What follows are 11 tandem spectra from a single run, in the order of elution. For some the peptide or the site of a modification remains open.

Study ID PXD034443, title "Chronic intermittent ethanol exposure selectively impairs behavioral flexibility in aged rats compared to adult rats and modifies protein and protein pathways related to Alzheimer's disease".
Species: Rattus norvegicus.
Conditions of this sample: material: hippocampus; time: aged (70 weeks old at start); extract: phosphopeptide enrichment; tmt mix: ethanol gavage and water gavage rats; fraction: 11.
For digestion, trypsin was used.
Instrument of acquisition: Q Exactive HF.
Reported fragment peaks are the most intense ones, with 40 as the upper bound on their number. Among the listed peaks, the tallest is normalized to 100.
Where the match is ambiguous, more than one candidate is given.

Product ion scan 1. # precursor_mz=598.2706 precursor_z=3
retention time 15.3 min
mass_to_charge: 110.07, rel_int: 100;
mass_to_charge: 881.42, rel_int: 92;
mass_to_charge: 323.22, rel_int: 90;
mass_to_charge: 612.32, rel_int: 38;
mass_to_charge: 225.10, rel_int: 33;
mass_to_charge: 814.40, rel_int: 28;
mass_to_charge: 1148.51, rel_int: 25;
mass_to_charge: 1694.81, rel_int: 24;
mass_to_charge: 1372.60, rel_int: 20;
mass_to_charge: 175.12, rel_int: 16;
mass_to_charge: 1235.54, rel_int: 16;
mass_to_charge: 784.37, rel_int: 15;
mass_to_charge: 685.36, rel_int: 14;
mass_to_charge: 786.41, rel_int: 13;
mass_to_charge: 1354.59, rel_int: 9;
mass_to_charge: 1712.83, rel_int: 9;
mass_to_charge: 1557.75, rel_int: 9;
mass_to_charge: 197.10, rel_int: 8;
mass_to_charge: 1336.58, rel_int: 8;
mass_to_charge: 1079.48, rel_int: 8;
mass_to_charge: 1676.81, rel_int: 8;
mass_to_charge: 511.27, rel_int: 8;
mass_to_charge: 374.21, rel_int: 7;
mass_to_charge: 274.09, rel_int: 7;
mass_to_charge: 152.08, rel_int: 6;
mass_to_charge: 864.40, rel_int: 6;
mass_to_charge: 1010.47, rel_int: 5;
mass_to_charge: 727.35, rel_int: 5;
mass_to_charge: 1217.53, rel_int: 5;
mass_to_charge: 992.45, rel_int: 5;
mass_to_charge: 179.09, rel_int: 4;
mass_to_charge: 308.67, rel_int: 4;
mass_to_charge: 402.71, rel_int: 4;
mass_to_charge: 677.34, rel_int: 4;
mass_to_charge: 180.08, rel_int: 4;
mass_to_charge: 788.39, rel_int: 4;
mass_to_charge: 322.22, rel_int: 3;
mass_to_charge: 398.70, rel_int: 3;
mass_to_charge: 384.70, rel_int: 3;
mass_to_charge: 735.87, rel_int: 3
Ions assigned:
110.07  H immonium
175.12  y1
308.67  b3++
374.21  y3
511.27  y4
612.32  y5
685.36  b4-H3PO4
727.35  y6
784.37  y7
814.40  b5-H3PO4
864.40  y8-NH3
881.42  y8
992.45  y9-H2O
1010.47  y9
1079.48  y10-H3PO4
Call: [TMTpro]-HSSS[Phospho]EPGDTHQAR - 95%

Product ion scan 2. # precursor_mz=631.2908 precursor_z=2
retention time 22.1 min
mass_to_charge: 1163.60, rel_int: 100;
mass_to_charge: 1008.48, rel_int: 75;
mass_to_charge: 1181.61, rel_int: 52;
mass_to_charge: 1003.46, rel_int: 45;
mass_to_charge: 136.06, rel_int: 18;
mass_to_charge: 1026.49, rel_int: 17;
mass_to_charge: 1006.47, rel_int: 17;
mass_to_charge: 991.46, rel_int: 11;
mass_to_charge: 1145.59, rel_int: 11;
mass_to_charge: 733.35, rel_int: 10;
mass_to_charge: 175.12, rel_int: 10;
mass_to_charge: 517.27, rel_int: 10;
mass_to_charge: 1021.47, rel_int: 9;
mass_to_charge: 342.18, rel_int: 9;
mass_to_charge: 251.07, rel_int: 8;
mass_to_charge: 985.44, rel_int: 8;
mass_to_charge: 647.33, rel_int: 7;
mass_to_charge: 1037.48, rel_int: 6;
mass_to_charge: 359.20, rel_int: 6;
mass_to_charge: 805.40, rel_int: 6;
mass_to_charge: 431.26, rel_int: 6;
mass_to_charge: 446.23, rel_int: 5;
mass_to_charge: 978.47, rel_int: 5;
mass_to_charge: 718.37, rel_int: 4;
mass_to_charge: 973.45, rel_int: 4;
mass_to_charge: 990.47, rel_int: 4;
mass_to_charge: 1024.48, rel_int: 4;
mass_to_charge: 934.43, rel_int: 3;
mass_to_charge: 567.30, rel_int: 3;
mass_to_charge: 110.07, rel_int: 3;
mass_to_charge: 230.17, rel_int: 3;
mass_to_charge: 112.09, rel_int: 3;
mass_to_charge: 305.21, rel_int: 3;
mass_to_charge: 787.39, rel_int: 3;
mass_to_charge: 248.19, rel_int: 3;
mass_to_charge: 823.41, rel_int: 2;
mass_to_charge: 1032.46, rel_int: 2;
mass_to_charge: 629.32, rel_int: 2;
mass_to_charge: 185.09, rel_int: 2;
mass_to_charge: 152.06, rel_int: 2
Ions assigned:
112.09  R-NH3 immonium
175.12  y1
305.21  whole tag
342.18  y3-NH3
359.20  y3
431.26  b2-H3PO4
446.23  y4
517.27  y5
647.33  b4-H3PO4
718.37  b5-H3PO4
733.35  y7
805.40  b6-H3PO4
Call: [TMTpro]-GS[Phospho]SEASPSR - 90%

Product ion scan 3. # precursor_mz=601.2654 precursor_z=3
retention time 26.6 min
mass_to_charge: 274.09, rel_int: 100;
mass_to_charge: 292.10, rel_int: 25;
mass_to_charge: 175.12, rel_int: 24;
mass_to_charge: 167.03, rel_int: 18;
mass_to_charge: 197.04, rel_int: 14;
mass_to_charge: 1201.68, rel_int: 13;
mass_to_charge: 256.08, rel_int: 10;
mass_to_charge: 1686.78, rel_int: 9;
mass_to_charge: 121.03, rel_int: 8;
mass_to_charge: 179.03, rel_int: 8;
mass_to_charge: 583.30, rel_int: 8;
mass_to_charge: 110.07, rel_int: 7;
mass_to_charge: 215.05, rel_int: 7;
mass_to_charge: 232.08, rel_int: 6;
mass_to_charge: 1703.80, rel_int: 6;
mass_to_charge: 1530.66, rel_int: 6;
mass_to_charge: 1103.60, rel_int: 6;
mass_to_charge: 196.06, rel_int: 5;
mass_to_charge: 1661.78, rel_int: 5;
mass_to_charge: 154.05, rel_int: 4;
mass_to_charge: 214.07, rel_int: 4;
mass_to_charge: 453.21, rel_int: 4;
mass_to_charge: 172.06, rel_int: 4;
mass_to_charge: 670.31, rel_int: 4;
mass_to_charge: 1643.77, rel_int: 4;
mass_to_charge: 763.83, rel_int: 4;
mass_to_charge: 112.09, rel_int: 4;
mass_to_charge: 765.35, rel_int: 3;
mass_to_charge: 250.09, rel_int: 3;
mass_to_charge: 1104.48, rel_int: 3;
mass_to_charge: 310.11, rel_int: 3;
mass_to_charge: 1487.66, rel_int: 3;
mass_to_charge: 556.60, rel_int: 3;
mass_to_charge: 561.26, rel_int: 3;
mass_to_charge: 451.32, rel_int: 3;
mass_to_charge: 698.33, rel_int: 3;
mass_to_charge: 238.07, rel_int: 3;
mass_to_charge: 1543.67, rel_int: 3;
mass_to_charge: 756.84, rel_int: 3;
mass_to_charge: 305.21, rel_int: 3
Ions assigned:
112.09  R-NH3 immonium
175.12  y1
305.21  whole tag
453.21  y3
561.26  y9-H3PO4++
583.30  b2
698.33  b3
765.35  b10-H3PO4++
Call: [TMTpro]-YDDRGS[Phospho]RDYDR - 90%

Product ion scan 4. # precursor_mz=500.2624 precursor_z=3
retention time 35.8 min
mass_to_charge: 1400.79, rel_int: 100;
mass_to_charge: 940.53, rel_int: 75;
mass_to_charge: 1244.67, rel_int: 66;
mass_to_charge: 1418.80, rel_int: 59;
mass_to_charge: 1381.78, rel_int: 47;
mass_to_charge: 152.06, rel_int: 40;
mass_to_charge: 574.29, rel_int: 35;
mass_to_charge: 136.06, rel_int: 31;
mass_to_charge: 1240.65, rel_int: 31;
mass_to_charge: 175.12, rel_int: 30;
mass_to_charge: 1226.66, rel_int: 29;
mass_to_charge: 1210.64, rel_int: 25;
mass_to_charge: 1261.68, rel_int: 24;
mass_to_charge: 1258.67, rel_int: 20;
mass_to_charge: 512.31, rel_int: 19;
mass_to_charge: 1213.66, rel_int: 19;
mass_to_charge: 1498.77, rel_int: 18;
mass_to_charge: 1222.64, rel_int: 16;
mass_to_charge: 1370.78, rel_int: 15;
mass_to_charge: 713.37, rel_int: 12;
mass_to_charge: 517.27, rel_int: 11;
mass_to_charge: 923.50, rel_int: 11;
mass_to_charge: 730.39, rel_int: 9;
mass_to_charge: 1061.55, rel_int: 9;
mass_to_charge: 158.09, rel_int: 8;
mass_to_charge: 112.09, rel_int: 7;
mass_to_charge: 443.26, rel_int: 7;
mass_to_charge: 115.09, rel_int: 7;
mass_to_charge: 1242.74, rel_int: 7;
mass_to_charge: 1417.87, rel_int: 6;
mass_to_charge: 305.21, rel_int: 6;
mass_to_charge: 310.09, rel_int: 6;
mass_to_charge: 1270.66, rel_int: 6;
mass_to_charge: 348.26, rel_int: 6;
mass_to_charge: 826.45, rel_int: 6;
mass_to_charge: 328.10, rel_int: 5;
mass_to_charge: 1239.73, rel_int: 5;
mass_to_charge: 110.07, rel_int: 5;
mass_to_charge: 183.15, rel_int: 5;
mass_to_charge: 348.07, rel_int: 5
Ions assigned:
112.09  R-NH3 immonium
158.09  y1-NH3
175.12  y1
305.21  whole tag
517.27  y5
574.29  y6
713.37  y7-NH3
730.39  y7
826.45  y8-NH3
923.50  y9-NH3
940.53  y9
1061.55  b7-H2O
1498.77  precursor
Call: [TMTpro]-SS[Phospho]PLRGPGTSR - 80% / [TMTpro]-S[Phospho]SPLRGPGTSR - 20%
Positional isomers that this scan does not fully resolve.

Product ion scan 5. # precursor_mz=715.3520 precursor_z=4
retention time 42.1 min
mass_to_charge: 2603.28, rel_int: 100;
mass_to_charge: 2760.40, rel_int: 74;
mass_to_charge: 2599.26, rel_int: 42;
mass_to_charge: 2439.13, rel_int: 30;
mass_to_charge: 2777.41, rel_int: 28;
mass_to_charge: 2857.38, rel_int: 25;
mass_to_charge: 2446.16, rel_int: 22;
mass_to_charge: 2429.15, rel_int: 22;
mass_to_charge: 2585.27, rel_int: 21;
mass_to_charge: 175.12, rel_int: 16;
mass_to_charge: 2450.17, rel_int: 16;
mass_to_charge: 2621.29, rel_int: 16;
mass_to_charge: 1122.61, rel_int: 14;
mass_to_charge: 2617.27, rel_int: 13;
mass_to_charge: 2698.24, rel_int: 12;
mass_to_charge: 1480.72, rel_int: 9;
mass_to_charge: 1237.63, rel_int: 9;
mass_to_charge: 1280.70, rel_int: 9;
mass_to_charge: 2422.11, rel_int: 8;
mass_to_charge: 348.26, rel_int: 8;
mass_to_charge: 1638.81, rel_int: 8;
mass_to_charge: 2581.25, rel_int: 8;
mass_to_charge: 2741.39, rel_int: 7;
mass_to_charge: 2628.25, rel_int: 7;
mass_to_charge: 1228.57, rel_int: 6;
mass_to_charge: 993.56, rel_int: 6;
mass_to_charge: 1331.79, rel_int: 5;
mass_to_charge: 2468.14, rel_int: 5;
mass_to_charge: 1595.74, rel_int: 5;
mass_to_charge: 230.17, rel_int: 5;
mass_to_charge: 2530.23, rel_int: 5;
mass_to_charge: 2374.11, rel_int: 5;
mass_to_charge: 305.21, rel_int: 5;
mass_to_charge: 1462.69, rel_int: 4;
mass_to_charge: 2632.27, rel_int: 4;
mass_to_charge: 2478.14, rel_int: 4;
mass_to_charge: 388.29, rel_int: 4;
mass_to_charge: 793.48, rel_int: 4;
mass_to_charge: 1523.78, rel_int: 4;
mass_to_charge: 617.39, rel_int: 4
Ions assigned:
175.12  y1
305.21  whole tag
793.48  y4
993.56  y6
1122.61  y7
1237.63  y8
1280.70  b6-H3PO4
1480.72  y10
1523.78  b8-H3PO4
1595.74  y11
1638.81  b9-H3PO4
Call: [TMTpro]-K[TMTpro]ETES[Phospho]DQDDEAEK[TMTpro]ADR - 60% / [TMTpro]-K[TMTpro]ET[Phospho]ESDQDDEAEK[TMTpro]ADR - 30%
Positional isomers that this scan does not fully resolve.

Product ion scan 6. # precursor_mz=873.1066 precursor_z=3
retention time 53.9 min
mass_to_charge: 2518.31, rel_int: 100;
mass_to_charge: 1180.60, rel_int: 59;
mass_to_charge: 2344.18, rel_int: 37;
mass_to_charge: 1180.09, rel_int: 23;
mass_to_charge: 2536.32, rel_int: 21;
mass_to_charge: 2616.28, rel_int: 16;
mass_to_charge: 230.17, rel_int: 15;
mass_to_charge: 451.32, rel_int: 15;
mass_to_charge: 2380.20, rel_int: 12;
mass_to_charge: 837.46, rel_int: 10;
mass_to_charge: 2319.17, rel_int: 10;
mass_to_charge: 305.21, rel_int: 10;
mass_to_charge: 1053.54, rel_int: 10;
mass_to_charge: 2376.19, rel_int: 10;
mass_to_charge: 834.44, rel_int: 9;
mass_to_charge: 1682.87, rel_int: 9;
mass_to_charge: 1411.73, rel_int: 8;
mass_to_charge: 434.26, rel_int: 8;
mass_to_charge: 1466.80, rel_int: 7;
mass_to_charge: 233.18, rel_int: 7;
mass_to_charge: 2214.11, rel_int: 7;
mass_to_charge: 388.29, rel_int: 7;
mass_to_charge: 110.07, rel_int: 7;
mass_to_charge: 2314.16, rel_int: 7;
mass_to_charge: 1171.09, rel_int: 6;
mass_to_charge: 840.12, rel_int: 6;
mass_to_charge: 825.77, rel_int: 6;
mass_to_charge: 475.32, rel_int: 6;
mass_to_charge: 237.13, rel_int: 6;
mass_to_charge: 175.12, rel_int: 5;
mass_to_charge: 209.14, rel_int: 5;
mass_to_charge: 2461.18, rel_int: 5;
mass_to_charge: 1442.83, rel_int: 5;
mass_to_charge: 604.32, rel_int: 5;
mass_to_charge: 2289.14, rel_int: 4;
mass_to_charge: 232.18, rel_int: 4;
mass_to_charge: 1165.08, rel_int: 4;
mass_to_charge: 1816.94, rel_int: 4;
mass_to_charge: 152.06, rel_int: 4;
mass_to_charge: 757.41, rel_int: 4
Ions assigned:
305.21  whole tag
434.26  b1
451.32  y1
604.32  b3-H3PO4
837.46  y4
1053.54  y6
1466.80  b8-H3PO4
1682.87  b10-H3PO4
1816.94  y10
Call: [TMTpro]-ETS[Phospho]VSK[TMTpro]EDTDQEEK[TMTpro] - 50% / [TMTpro]-ET[Phospho]SVSK[TMTpro]EDTDQEEK[TMTpro] - 30% / [TMTpro]-ETSVS[Phospho]K[TMTpro]EDTDQEEK[TMTpro] - 10%
Positional isomers that this scan does not fully resolve.

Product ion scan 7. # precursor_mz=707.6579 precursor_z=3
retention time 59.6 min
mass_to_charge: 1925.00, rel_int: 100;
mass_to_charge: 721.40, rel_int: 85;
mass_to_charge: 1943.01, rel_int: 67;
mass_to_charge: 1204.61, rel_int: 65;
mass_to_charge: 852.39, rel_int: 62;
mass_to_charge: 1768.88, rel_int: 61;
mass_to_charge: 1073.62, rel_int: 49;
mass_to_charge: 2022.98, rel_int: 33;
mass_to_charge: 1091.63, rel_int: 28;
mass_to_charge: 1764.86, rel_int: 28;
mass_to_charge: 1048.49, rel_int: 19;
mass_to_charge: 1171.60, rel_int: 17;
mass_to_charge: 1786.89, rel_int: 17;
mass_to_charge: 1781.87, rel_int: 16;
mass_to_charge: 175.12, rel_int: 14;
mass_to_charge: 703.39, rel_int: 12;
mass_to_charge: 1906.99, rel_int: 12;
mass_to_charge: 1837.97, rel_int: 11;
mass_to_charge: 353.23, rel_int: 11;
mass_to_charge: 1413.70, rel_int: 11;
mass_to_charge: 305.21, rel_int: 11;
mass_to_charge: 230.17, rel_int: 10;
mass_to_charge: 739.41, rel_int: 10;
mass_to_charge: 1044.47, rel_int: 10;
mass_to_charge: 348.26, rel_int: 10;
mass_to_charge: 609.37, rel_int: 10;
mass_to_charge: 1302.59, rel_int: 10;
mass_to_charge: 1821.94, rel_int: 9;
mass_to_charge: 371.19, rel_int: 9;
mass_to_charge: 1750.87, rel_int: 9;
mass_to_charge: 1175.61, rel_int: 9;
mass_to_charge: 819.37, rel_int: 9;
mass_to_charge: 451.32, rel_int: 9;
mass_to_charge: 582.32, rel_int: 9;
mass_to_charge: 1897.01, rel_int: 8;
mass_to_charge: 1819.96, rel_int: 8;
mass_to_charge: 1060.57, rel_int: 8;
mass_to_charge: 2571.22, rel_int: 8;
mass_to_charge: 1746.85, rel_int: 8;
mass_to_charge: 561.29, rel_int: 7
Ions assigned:
305.21  whole tag
353.23  internal RPV
371.19  y4-H3PO4
561.29  b7++
721.40  y7-H3PO4
819.37  y7
852.39  b5
1171.60  y10-H3PO4
1204.61  b8-H3PO4
1302.59  b8
Call: [TMTpro]-SSEEDLRT[Phospho]PPRPVS[Phospho]S - 50% / [TMTpro]-SSEEDLRT[Phospho]PPRPVSS[Phospho] - 35%
Positional isomers that this scan does not fully resolve.

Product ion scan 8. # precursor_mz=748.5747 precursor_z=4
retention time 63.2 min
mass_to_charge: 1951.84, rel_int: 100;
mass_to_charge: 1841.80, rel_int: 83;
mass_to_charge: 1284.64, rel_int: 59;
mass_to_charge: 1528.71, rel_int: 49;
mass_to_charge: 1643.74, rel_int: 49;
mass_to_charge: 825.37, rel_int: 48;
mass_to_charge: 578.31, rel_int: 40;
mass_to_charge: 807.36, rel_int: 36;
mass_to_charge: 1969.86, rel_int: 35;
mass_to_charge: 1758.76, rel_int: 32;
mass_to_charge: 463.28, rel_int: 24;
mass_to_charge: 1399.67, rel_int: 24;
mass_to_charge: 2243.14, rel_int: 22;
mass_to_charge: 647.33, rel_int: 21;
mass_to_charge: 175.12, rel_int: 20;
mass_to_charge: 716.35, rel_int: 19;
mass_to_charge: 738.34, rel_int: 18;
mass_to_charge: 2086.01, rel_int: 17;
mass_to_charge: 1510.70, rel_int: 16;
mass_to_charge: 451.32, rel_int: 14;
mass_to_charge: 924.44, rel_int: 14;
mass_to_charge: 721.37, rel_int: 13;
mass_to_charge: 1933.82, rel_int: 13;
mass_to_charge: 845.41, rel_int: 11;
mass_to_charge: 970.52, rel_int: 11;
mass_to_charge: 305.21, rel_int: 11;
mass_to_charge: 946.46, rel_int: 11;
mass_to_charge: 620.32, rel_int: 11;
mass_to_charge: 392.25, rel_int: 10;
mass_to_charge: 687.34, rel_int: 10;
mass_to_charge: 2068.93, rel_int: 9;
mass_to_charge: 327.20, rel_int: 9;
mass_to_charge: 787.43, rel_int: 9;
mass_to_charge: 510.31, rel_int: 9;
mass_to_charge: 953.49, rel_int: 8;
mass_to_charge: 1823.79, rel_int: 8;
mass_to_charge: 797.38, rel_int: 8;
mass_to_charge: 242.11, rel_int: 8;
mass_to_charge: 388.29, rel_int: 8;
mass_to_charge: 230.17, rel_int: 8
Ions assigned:
175.12  y1
305.21  whole tag
392.25  b1
463.28  b2
510.31  y4-NH3
578.31  b3
738.34  b4
797.38  a5
807.36  b5-H2O
825.37  b5
924.44  b6
953.49  y7-NH3
970.52  y7
1284.64  y10
1399.67  y11
1510.70  y12-H2O
1528.71  y12
1643.74  y13
1758.76  y14
1841.80  y15-H3PO4
1969.86  y16-H3PO4
2068.93  y17-H3PO4
Call: [TMTpro]-SADC[Carbamidomethyl]SVQT[Phospho]DDEDNAEWEQPVRR - 99%

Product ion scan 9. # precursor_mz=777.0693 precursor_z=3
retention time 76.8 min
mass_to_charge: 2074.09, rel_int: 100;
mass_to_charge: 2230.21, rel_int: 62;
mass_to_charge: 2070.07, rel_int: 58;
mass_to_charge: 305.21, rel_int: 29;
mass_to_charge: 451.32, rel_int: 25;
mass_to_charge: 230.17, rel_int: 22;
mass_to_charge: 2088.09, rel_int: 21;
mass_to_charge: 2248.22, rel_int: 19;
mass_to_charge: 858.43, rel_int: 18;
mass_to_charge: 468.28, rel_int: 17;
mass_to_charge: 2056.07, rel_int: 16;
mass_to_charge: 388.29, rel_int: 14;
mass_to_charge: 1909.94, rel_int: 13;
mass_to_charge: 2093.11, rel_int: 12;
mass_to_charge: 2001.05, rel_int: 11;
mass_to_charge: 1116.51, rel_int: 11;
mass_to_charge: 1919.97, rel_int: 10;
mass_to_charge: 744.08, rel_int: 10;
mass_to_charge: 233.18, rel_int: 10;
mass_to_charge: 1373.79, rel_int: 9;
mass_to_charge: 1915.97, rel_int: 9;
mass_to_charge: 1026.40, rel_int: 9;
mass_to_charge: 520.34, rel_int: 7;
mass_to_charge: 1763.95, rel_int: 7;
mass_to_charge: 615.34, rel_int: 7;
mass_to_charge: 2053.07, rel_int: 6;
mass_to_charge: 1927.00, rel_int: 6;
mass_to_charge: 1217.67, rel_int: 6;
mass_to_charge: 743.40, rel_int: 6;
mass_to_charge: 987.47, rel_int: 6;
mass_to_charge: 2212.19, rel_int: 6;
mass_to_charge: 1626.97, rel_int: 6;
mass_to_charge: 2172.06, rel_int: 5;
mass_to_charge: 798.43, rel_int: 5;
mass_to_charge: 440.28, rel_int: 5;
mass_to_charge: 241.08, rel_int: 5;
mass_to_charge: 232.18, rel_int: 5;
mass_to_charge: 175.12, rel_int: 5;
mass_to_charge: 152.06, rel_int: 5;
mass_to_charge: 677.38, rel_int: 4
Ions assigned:
305.21  whole tag
440.28  a1
451.32  y1
468.28  b1
520.34  y2-H3PO4
615.34  b2
743.40  b3
858.43  b4
987.47  b5
1116.51  b6
1373.79  y6-H3PO4
1763.95  y9-H3PO4
Call: [TMTpro]-YFQDEEYK[TMTpro]S[Phospho]K[TMTpro] - 99%

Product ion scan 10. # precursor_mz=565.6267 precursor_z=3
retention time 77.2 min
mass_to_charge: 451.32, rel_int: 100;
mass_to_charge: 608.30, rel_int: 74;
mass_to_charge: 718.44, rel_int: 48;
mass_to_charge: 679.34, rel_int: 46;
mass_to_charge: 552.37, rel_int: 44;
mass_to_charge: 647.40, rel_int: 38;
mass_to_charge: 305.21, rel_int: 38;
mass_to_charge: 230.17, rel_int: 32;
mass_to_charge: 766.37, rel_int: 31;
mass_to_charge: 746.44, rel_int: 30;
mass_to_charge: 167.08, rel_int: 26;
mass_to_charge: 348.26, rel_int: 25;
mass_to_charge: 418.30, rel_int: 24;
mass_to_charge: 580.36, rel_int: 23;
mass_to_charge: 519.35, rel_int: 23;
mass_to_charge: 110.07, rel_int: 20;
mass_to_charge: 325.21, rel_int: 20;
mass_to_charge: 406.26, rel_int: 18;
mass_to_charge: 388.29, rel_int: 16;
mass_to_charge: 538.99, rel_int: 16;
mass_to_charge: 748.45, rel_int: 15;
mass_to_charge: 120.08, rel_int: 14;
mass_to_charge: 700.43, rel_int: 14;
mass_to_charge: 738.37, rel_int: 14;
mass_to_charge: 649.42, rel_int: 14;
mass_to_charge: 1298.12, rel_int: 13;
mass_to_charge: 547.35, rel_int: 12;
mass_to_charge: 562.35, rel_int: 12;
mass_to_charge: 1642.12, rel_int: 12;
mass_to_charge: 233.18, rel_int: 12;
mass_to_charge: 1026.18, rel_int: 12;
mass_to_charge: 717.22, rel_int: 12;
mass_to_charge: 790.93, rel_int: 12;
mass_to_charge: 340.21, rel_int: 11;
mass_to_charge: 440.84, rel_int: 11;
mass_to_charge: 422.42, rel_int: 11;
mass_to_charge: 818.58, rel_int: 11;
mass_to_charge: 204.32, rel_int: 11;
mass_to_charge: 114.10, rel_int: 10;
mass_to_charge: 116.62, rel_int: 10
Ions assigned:
305.21  whole tag
325.21  y3++
451.32  y1
552.37  y2
608.30  b3
649.42  y3
679.34  b4
718.44  y4-H3PO4
738.37  a5
766.37  b5
Call: [TMTpro]-GMDASLS[Phospho]PTK[TMTpro] - 99%

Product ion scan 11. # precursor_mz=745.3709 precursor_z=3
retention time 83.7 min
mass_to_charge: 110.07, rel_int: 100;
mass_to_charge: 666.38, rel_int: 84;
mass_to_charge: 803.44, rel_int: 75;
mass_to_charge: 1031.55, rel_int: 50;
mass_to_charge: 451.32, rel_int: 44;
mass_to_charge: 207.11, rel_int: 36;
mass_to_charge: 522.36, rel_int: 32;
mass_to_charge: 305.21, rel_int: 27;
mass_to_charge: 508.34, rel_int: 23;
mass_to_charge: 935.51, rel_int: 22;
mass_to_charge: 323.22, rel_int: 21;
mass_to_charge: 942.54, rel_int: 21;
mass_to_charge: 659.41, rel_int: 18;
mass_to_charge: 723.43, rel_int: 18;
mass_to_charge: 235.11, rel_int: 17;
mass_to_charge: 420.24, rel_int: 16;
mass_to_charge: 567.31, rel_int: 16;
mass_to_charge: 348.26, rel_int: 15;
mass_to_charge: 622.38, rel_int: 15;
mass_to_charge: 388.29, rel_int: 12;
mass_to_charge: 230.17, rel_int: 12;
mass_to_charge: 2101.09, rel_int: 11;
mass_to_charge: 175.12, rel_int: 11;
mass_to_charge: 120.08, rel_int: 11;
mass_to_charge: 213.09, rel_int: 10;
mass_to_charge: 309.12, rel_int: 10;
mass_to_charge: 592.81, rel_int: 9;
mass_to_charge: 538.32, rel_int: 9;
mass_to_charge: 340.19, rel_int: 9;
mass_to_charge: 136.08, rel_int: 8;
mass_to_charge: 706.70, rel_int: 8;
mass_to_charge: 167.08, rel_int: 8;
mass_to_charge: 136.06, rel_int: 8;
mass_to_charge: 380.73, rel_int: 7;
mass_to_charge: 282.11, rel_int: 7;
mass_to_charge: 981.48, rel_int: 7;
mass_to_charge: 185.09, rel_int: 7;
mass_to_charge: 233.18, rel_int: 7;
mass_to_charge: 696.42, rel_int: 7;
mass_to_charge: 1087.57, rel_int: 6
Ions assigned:
110.07  H immonium
120.08  F immonium
185.09  internal PD-CO
213.09  internal PD
305.21  whole tag
420.24  b1
451.32  y1
508.34  y2
567.31  b2
622.38  y3
666.38  b3
723.43  y4
803.44  b4
935.51  y6
1031.55  b6
Call: [TMTpro]-DFVHLDTS[Phospho]PDTNGK[TMTpro] - 90% / [TMTpro]-DFVHLDT[Phospho]SPDTNGK[TMTpro] - 5%
Positional isomers that this scan does not fully resolve.